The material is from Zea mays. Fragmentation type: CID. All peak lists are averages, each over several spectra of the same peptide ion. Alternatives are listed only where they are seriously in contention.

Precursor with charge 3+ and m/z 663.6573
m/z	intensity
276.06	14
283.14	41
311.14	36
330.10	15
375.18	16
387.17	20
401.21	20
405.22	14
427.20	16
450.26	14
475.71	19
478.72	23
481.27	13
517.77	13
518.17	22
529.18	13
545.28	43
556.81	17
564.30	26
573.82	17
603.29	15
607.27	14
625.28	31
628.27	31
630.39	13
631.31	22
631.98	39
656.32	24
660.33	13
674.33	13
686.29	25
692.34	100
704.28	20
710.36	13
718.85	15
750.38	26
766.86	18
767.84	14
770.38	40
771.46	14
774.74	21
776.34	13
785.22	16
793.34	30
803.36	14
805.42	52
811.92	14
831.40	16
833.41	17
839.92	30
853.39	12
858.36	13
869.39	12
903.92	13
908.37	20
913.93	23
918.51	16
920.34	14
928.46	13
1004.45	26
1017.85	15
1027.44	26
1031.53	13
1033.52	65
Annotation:
- 545.28: y(4)
- 692.34: y(5)
- 805.42: y(6)
- 918.51: y(7)
- 1033.52: y(8)
- 573.82: y(9)++
- 839.92: y(14)++
- 311.14: b(2)
- 831.40: y(14)-NH3++
- 283.14: a(2)
Candidate: YFGSVC(+57.02)ELDLIFNFHK [good]
Mods: carbamidomethylation on C6 | Chemical formula: C94H133N21O25S | Monoisotopic mass: 1987.9502 Da | Matched intensity: 29% | Bond coverage: 7 of 15 | Order taken from the database: Y1-F2, G3-E7, N13-K16